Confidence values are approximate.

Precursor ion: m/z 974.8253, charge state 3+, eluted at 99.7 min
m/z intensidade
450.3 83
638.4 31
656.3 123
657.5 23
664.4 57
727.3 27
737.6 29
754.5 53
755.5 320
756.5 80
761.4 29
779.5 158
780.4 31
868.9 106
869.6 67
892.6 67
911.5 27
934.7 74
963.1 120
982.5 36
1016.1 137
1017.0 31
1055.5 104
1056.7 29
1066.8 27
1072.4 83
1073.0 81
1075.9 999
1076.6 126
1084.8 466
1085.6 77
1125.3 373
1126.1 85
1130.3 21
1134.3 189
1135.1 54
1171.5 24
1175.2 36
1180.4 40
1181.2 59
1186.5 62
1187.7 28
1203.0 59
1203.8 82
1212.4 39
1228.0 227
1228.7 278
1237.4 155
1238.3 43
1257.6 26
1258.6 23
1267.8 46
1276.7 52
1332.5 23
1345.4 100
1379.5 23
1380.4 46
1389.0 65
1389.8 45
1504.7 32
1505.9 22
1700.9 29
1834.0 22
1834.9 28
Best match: AAVEEGVVPGGGSTLIEVAMYLDTIDTSK - highly likely, 90%
PTMs: none; Elemental formula: C127H208N30O46S; Mass error: -1.3 ppm; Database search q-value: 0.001; Protein match: Chaperonin GroEL (groEL, P0C923); Location: 403-431; Species: Borreliella burgdorferi; Order not shown by the fragments: A1-E4, G6-V7, P9-V18, T24-I25, D26-T27, S28-K29
Annotated peaks: y4 450.3, b7-H2O 638.4, b7 656.3, b7 iso1 657.5, y6 664.4, b8 755.5, b8 iso1 756.5, y7-H2O 761.4, y7 779.5, y7 iso1 780.4, b19++ 868.9, y8 892.6, b20++ 934.7, b21++ 1016.1, y9 1055.5, b22++ 1072.4, y21-H2O++ 1075.9, y21++ 1084.8, y22-H2O++ 1125.3, b23++ 1130.3, y22++ 1134.3, y10 1186.5, y10 iso1 1187.7, y24++ 1212.4, b25++ 1237.4, y11 1257.6, y11 iso1 1258.6, y25-H2O++ 1267.8, y25++ 1276.7, b27++ 1345.4

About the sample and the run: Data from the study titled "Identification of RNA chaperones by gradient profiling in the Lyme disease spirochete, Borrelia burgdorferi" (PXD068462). Source organism: Borreliella burgdorferi. The proteins underwent trypsin digestion. Recorded with CID fragmentation (instrument: LTQ Orbitrap Velos). Low-resolution MS/MS; allow 0.5 m/z on fragment masses.